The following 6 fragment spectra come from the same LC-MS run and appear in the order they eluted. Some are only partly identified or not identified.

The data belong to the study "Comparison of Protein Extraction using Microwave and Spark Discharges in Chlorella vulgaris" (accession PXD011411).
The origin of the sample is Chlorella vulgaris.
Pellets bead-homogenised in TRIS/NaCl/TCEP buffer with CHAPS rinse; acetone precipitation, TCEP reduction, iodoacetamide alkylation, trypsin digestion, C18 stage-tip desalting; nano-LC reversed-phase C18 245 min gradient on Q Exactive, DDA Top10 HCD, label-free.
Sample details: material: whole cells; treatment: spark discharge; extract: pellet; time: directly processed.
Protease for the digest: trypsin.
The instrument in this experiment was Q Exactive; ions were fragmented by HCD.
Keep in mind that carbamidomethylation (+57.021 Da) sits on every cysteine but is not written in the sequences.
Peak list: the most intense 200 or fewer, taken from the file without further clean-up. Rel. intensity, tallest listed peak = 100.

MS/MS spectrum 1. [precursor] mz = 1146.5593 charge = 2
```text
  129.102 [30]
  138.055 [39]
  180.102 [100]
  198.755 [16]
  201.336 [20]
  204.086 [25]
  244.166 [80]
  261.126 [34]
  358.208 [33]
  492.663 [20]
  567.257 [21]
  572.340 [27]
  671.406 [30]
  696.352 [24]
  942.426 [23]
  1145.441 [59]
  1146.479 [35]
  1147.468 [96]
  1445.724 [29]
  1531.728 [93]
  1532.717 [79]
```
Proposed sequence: LM[Oxidation]VDDAVSTQEDNSVVTLNPK at M+1 [0.85]; something unlisted [0.15]
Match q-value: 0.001 | Species: Chlorella vulgaris | Residues the ladder does not order: L1-M2, V3-V7, S8-V15, T17-L18, P20-K21
Marked peaks: 129.102 is y1-H2O, 244.166 is y2, 261.126 is b2, 358.208 is y3, 572.340 is y5, 671.406 is y6, 696.352 is b7-CH4SO, 1531.728 is y14

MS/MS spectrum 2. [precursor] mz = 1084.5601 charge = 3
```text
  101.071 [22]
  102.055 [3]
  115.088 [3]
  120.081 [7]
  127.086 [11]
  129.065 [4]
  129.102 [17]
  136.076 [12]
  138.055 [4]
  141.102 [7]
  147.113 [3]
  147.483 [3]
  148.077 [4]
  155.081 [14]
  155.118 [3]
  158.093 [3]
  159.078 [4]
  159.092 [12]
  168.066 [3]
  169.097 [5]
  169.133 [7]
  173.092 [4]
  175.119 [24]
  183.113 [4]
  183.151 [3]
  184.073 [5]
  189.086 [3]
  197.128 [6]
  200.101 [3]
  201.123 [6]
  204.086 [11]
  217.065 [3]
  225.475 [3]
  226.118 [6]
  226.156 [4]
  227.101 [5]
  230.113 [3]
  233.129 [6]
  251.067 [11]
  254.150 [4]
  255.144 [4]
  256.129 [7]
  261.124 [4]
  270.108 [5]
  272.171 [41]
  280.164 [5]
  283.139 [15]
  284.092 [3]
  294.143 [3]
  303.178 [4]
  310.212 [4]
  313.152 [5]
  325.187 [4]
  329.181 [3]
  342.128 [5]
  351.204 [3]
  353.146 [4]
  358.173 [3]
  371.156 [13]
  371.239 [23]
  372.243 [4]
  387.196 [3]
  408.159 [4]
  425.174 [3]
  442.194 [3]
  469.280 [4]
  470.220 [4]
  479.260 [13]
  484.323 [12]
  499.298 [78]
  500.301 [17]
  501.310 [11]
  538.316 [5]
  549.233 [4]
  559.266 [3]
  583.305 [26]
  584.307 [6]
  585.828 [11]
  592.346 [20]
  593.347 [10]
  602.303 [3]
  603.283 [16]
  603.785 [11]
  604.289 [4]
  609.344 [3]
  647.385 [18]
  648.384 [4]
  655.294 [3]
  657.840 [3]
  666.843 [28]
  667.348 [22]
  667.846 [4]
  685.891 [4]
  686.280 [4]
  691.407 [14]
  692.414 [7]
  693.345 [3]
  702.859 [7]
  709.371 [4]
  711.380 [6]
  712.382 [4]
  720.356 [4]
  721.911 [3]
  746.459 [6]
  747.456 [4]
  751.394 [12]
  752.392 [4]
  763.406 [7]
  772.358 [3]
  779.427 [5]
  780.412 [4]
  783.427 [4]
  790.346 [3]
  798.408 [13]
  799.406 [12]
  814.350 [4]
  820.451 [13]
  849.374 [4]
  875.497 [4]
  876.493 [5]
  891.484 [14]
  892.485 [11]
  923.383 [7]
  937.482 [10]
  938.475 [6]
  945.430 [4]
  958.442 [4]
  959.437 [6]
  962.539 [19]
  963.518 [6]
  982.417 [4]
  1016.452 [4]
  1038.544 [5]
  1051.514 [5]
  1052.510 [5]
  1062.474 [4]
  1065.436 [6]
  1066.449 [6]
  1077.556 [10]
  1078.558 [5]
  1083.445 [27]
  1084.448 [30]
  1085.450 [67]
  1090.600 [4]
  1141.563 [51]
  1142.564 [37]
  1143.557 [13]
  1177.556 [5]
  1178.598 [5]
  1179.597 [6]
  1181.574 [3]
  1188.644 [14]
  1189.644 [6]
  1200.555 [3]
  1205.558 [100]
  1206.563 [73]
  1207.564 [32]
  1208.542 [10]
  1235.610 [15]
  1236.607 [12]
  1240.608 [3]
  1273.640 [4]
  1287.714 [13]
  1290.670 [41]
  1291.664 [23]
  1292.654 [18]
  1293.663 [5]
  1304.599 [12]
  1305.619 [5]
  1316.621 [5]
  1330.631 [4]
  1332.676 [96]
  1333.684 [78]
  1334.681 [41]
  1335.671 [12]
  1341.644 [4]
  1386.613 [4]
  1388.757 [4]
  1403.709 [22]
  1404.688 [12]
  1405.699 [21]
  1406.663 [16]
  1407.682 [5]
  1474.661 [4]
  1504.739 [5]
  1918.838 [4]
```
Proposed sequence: GPQPVIVEAPTVVTAGTEVTVPYM[Oxidation]SPDPVQR at M+1 [0.99]
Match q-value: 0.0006 | Species: Chlorella vulgaris | Residues the ladder does not order: G1-P2, P4-V5, P10-V12, A15-E18, T20-V21, P22-Y23, P26-D27, P28-V29
Marked peaks: 101.071 is Imm-Q, 102.055 is Imm-E, 127.086 is a2, 136.076 is Imm-Y, 155.081 is b2, 158.093 is y1-NH3, 175.119 is y1, 230.113 is int(TAG), 255.144 is a3, 283.139 is b3, 303.178 is y2, 310.212 is int(PVI), 325.187 is int(QPV), 329.181 is int(VTAG), 408.159 is int(PYM[Oxidation]), 479.260 is b5, 499.298 is y4, 500.301 is y4 isotope, 592.346 is b6, 593.347 is b6 isotope, 603.283 is y10 2+, 603.785 is y10 2+ isotope, 604.289 is y10 2+ 2nd isotope, 691.407 is b7, 692.414 is b7 isotope, 711.380 is y6, 712.382 is y6 isotope, 780.412 is y7-H2O, 798.408 is y7, 799.406 is y7 isotope, 820.451 is b8, 891.484 is b9, 892.485 is b9 isotope, 945.430 is y8, 1141.563 is y10-CH4SO, 1142.564 is y10-CH4SO isotope, 1143.557 is y10-CH4SO 2nd isotope, 1188.644 is b12, 1189.644 is b12 isotope, 1205.558 is y10, 1206.563 is y10 isotope, 1207.564 is y10 2nd isotope, 1287.714 is b13, 1388.757 is b14, 1405.699 is y12, 1504.739 is y13

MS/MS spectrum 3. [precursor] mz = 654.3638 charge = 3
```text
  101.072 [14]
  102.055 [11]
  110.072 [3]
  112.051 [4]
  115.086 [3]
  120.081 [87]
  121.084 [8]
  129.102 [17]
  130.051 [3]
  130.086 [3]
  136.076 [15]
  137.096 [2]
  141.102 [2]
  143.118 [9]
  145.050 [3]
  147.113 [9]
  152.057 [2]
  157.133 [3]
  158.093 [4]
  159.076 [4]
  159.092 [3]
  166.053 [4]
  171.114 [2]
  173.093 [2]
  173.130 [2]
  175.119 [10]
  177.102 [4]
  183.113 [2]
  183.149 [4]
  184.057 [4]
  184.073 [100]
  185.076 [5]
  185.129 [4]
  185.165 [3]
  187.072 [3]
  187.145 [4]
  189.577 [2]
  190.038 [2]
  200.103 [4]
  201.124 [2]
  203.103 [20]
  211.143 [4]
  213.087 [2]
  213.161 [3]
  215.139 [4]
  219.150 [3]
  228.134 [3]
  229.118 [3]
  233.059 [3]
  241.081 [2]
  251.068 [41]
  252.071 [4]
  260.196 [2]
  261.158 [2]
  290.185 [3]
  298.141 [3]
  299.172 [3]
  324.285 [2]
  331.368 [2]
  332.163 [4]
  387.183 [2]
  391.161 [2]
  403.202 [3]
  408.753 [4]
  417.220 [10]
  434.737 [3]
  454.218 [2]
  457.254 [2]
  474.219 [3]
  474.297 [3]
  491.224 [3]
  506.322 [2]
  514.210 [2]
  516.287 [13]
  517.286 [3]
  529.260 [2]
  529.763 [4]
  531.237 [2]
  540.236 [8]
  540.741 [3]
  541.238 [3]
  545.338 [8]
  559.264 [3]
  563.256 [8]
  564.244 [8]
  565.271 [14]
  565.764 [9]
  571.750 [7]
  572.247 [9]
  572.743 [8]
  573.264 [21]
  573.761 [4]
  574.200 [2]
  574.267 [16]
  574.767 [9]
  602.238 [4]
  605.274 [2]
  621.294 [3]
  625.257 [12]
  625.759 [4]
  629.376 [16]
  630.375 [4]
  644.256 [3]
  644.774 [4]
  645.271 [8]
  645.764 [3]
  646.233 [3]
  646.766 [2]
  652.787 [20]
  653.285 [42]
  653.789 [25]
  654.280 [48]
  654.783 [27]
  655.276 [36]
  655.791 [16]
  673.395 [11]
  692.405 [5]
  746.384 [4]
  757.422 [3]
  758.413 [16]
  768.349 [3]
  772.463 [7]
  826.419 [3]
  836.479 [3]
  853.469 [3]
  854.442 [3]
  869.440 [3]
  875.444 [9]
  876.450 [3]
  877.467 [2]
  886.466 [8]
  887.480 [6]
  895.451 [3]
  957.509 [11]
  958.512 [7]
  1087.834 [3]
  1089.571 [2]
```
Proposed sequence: LAM[Oxidation]IAIAGFVAQELVNQR at M+1 [0.99]
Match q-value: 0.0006 | Species: Chlorella vulgaris | Residues the ladder does not order: L1-A2, I4-A5, A7-G8, F9-V10, E13-V15, N16-Q17
Marked peaks: 101.072 is Imm-Q, 102.055 is Imm-E, 120.081 is Imm-F, 121.084 is Imm-F isotope, 157.133 is a2, 158.093 is y1-NH3, 175.119 is y1, 185.129 is b2, 299.172 is int(VAQ), 332.163 is b3, 403.202 is int(AM[Oxidation]IA), 417.220 is y3, 434.737 is y7-H2O 2+, 516.287 is b5, 517.286 is b5 isotope, 629.376 is b6, 630.375 is b6 isotope, 757.422 is b8, 758.413 is y6, 869.440 is y7-NH3, 886.466 is y7, 957.509 is y8, 958.512 is y8 isotope

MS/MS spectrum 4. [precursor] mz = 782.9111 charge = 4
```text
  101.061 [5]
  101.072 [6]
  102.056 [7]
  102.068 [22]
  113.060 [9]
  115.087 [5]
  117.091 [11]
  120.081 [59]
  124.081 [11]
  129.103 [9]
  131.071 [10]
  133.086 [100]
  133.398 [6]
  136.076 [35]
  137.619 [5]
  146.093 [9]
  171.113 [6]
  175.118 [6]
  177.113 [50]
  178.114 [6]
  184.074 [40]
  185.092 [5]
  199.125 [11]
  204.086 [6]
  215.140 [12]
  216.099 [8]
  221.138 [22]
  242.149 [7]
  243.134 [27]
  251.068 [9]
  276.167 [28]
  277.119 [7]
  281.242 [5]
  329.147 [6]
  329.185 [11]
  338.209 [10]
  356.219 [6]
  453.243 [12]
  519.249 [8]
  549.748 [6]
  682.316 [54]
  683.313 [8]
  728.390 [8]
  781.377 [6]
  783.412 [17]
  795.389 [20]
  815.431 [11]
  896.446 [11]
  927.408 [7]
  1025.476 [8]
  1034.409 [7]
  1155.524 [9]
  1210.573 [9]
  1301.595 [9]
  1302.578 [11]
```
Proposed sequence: ELLVTTPGLGQYISGAILFEETLYQDTR at M+1 [0.90]
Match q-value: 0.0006 | Species: Chlorella vulgaris | Residues the ladder does not order: E1-L2, V4-L18, F19-E20, Q25-D26
Marked peaks: 101.072 is Imm-Q, 102.056 is a1, 120.081 is Imm-F, 136.076 is Imm-Y, 175.118 is y1, 215.140 is a2, 216.099 is int(SGA), 242.149 is int(GAI), 243.134 is b2, 276.167 is y2, 338.209 is b3-H2O, 356.219 is b3, 453.243 is int(PGLGQ), 519.249 is y4, 682.316 is y5, 795.389 is y6, 896.446 is y7, 1025.476 is y8, 1301.595 is y10

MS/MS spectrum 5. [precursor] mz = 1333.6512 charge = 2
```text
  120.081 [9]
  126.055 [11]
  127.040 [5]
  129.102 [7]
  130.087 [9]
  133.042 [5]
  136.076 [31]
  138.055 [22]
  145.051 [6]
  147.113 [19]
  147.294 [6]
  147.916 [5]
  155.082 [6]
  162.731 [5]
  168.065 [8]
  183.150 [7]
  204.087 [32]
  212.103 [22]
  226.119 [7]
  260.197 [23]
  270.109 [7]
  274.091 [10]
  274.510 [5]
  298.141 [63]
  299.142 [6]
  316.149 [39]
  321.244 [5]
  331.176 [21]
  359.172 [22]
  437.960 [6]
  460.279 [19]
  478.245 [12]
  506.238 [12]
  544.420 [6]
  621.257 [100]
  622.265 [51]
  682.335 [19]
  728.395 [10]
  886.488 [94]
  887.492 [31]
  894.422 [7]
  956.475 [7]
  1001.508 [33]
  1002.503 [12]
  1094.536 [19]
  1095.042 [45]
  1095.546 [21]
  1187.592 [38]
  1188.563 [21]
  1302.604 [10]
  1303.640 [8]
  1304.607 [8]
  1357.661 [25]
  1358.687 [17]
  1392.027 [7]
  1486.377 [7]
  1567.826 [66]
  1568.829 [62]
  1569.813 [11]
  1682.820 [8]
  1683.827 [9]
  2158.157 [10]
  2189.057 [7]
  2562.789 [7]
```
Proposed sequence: DSLYPGGFFDPLGLADDPDTLAELK [0.90]
Mass error: +3.0 ppm | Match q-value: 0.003 | Species: Chlorella vulgaris | Residues the ladder does not order: D1-L3, P5-F9, P11-L12, G13-L14, A15-D16, P18-L21, A22-E23
Marked peaks: 120.081 is Imm-F, 129.102 is y1-H2O, 130.087 is y1-NH3, 136.076 is Imm-Y, 147.113 is y1, 155.082 is int(PG), 212.103 is int(PGG), 260.197 is y2, 298.141 is b3-H2O, 299.142 is b3-H2O isotope, 316.149 is b3, 359.172 is int(PGGF), 460.279 is y4, 506.238 is int(PGGFF), 886.488 is y8, 887.492 is y8 isotope, 1001.508 is y9, 1002.503 is y9 isotope, 1094.536 is y21 2+, 1095.042 is y21 2+ isotope, 1095.546 is y21 2+ 2nd isotope, 1187.592 is y11, 1357.661 is y13, 1567.826 is y15, 1568.829 is y15 isotope, 1682.820 is y16, 1683.827 is y16 isotope

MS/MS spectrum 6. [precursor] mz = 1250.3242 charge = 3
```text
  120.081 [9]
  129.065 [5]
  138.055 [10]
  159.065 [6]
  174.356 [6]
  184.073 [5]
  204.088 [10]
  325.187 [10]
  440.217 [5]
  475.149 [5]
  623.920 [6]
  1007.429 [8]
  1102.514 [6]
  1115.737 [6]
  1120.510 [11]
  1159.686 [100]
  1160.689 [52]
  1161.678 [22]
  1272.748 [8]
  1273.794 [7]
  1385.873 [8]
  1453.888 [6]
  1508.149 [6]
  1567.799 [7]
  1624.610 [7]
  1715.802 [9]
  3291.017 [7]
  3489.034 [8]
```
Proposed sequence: TATDDFDAGLIFEQDPVQIVDALLPLYLNASLLR at M+2 [0.60]; something unlisted [0.40]
Marked peaks: 120.081 is Imm-F, 129.065 is int(AG), 325.187 is int(PVQ), 1007.429 is b10, 1102.514 is b11-H2O, 1120.510 is b11, 1159.686 is y10, 1160.689 is y10 isotope, 1272.748 is y11, 1385.873 is y12